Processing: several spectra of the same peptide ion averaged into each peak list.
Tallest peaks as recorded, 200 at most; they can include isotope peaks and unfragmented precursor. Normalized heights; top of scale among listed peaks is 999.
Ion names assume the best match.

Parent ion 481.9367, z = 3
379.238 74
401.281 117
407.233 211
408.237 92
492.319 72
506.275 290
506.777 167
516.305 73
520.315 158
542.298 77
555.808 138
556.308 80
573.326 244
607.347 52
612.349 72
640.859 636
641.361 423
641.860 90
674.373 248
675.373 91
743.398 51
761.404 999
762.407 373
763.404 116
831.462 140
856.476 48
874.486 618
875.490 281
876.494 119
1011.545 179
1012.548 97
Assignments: 401.281 y3, 407.233 internal GLVH, 408.237 internal GLVH isotope, 506.275 y9++, 506.777 y9++ isotope, 516.305 y4, 555.808 y10++, 556.308 y10++ isotope, 573.326 y5, 612.349 y11++, 640.859 y12++, 641.361 y12++ isotope, 641.860 y12++ 2nd isotope, 674.373 y6, 675.373 y6 isotope, 743.398 y7-H2O, 761.404 y7, 762.407 y7 isotope, 763.404 y7 2nd isotope, 856.476 y8-H2O, 874.486 y8, 875.490 y8 isotope, 876.494 y8 2nd isotope, 1011.545 y9, 1012.548 y9 isotope
Match: YGLVHISTGDLLR, probability 0.99
Bond coverage: 10 of 12
Order not shown by the fragments: L11-R13

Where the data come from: Taxonomy: Zea mays. Fragmentation technique: CID.